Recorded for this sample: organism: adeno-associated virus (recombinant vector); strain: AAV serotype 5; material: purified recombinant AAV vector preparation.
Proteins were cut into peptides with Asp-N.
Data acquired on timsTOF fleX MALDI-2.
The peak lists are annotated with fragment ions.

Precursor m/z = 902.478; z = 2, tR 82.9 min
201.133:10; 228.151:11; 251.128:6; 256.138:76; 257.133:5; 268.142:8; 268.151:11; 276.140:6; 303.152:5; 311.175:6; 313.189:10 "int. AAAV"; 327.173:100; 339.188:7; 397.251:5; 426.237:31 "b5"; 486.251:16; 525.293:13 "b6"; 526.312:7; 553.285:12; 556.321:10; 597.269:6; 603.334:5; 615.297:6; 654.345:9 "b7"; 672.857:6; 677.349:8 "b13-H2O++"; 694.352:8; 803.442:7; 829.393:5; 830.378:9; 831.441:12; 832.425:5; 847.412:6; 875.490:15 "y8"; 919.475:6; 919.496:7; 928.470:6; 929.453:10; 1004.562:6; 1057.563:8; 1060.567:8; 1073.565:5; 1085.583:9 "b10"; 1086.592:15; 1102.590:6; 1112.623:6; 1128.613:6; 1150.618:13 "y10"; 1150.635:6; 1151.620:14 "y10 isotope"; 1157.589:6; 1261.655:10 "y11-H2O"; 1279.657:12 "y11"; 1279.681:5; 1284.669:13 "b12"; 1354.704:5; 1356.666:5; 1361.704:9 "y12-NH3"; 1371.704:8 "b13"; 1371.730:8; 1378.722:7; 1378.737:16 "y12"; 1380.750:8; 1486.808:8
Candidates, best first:
* [+42.0106]-AAAAVVEFQRAQSLLST, 90%
Mods: acetylation on the N-terminus | Chemical formula: C79H130N22O26 | Monoisotopic mass: 1802.9527 Da | Bond coverage: 7 of 16 | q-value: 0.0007 | Measured neutral mass: 1802.941 Da | Order not shown by the fragments: A1-V5, F8-Q9, A11-Q12, L14-T17